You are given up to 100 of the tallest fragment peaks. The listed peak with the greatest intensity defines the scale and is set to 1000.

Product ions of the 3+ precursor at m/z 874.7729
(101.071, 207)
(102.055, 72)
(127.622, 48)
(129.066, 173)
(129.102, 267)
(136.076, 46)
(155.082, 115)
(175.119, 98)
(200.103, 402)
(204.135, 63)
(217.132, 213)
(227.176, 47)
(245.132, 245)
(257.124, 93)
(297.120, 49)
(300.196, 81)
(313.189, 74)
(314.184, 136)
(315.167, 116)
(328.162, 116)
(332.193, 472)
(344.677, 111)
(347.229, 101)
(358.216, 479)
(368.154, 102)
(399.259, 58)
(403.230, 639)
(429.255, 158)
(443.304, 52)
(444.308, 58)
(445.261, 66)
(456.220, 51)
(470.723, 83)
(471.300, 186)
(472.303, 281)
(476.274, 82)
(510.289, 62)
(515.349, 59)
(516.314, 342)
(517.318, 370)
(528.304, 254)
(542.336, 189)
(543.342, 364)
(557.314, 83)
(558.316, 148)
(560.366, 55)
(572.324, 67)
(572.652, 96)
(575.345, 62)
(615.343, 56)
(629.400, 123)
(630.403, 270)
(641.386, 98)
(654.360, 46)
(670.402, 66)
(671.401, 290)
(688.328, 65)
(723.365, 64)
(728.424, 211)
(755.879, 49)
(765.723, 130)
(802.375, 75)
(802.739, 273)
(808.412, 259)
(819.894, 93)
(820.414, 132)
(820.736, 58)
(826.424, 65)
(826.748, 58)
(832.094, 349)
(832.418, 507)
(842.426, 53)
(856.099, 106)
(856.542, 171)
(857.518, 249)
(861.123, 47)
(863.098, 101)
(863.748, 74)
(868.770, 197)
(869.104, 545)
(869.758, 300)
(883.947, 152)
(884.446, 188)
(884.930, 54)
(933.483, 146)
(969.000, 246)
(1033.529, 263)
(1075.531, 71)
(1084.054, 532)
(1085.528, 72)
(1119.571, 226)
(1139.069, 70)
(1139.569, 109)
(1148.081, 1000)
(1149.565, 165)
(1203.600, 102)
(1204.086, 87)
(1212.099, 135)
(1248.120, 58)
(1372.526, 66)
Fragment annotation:
175.119 → y1
445.261 → y3
344.677 → y5++
470.723 → y7++
755.879 → y13++
819.894 → y14++
883.947 → y15++
933.483 → y16++
969.000 → y17++
1033.529 → y18++
1084.054 → y19++
1119.571 → y20++
1148.081 → y21++
1212.099 → y22++
129.066 → b2
200.103 → b3
328.162 → b4
456.220 → b6
1075.531 → y19-NH3++
1139.069 → y21-H2O++
1139.569 → y21-NH3++
1203.600 → y22-NH3++
368.154 → b5-NH3
101.071 → a2
868.770 → precursor-H2O+++
869.104 → precursor-NH3+++
257.124 → internal AQG
102.055 → E immonium
884.446 → y15++ iso1
Best match: GAAQGATEAVKQTLGLGEHDQDNRR (prob. 0.99)
Modified residues: none
Formula: C106H176N38O40
Intensity explained: 34%
Bond coverage: 15 of 24
Precursor neutral mass: 2621.297 Da
Residues the ladder does not order: G1-A2, T13-E18, H19-D20, Q21-D22, N23-R24

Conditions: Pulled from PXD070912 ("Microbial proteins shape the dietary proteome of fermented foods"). Digestion of the proteins employed trypsin. Fragmentation: HCD; instrument: Orbitrap Exploris 480.